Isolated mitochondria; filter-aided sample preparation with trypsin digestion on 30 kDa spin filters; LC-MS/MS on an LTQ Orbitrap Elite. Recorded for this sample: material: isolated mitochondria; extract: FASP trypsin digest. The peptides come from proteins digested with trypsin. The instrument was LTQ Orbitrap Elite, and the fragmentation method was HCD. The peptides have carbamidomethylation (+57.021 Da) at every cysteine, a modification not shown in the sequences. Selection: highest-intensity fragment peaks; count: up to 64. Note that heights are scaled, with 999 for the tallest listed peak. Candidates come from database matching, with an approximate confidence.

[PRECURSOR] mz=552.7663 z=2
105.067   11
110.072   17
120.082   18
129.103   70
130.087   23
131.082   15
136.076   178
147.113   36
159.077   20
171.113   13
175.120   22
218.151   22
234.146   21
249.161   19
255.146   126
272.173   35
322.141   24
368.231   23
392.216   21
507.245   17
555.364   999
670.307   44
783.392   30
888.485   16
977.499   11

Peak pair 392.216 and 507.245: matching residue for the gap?
The peaks are 115.029 apart, matching aspartate (D) with residue mass 115.027.

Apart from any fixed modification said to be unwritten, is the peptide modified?
Negative.

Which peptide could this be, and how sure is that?
TGYLYDGTSK - 99%

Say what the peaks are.
129.103: y1-18
130.087: y1-17
131.082: a2
136.076: imm. Y
147.113: y1
159.077: b2
234.146: y2
322.141: b3
392.216: y4
507.245: y5
670.307: y6
783.392: y7